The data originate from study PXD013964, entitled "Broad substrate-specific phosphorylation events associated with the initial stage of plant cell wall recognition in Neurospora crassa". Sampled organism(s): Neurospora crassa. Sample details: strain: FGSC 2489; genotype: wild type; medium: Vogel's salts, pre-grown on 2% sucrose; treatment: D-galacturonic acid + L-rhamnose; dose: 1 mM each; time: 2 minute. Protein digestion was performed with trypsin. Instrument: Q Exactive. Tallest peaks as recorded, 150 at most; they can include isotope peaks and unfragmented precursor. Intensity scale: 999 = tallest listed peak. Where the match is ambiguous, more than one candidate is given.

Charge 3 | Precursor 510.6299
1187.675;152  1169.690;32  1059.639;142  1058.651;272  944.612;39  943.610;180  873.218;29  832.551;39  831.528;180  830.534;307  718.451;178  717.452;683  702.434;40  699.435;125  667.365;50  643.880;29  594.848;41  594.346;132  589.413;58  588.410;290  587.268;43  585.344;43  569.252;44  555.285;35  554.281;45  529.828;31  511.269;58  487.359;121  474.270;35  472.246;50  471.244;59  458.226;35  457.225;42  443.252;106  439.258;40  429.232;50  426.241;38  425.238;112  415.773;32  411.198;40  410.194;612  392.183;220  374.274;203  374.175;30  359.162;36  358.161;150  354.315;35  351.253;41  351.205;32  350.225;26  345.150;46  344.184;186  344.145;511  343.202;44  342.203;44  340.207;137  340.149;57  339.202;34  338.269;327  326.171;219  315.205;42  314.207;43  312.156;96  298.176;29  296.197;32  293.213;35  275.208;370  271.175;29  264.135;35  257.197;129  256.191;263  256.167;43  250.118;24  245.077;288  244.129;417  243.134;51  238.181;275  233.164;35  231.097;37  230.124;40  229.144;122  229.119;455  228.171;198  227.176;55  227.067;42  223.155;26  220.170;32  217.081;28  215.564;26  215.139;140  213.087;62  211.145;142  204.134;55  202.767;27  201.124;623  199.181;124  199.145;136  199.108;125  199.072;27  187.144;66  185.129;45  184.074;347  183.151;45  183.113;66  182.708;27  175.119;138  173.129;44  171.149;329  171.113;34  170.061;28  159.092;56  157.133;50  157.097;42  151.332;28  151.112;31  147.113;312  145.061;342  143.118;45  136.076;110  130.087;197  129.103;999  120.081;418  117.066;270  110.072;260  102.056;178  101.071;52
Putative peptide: SGVVEDLIETLVKK
Certainty: 99%
PTMs: none
Formula: C68H120N16O23
Calculated mass: 1528.8712 Da
Error: -2.2 ppm
Matched intensity: 48%
Backbone bonds with an ion: 12 of 13
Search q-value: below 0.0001
From protein: ubiquitinyl hydrolase 1 (NCU03797, Q1K7H3)
Observed mass: 1528.868 Da
Order taken from the database: S1-G2
Matched peaks:
147.113 → y1
275.208 → y2
374.274 → y3
487.359 → y4
588.410 → y5
717.452 → y6
830.534 → y7
415.773 → y7^2
943.610 → y8
1058.651 → y9
529.828 → y9^2
1187.675 → y10
594.346 → y10^2
643.880 → y11^2
145.061 → b2
244.129 → b3
343.202 → b4
587.268 → b6
129.103 → y1-18
130.087 → y1-17
257.197 → y2-18
699.435 → y6-18
350.225 → y6-18^2
1169.690 → y10-18
585.344 → y10-18^2
569.252 → b6-18
117.066 → a2
315.205 → a4
256.167 → internal-GVV
296.197 → internal-TLV-18
314.207 → internal-TLV
326.171 → internal-IET-18
340.149 → internal-EDL-18
342.203 → internal-DLI
344.145 → internal-VED
344.184 → internal-IET
358.161 → internal-EDL
443.252 → internal-ETLV
471.244 → internal-EDLI
102.056 → imm. E
345.150 → internal-VED isotope
359.162 → internal-EDL isotope
589.413 → y5 isotope
594.848 → y10^2 isotope
718.451 → y6 isotope
944.612 → y8 isotope